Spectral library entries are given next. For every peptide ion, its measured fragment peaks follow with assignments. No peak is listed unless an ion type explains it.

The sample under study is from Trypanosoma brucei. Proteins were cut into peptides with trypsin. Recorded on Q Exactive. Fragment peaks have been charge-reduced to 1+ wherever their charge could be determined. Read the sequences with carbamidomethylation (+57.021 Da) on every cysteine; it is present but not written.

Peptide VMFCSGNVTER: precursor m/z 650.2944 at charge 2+
102.056 19 imm. E
104.053 13 imm. M
120.081 86 imm. F
133.043 12 imm. C(cam)
175.119 100 y1+
203.122 58 a2+
231.117 21 b2+
675.337 14 y6+
762.374 52 y7+
922.409 36 y8+
1069.473 81 y9+
Est. probability: 99%

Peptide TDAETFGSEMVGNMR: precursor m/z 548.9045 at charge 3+
102.056 20 imm. E
104.053 27 imm. M
120.081 35 imm. F
175.120 16 y1+
189.088 14 a2+
199.071 7 b2-H2O+
217.082 18 b2+
288.117 5 b3+
417.162 6 b4+
420.201 6 y3+
477.224 100 y4+
576.293 60 y5+
707.332 39 y6+
920.365 6 b9-H2O+
980.427 6 y9+
Est. probability: 99%

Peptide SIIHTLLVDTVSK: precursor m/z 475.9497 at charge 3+
110.072 43 imm. H
129.103 42 y1-H2O+
130.087 11 y1-NH3+
147.113 18 y1+
173.129 100 a2+
185.165 50 LV-CO internal
201.124 19 b2+
213.160 11 LV internal
223.156 10 IH-CO internal
234.145 37 y2+
239.115 13 HT internal
251.151 37 IH internal
333.218 10 y3+
352.199 20 IHT internal
434.266 49 y4+
451.269 10 b4+
465.286 12 IIHT internal
531.282 11 y5-H2O+
534.304 25 b5-H2O+
549.289 54 y5+
552.317 20 b5+
637.404 19 a6+
647.389 31 b6-H2O+
648.358 49 y6+
665.400 27 b6+
761.451 11 y7+
778.485 21 b7+
975.569 23 y9+
1094.625 13 y10-H2O+
1112.630 12 y10+
1207.710 15 y11-H2O+
Est. probability: 99%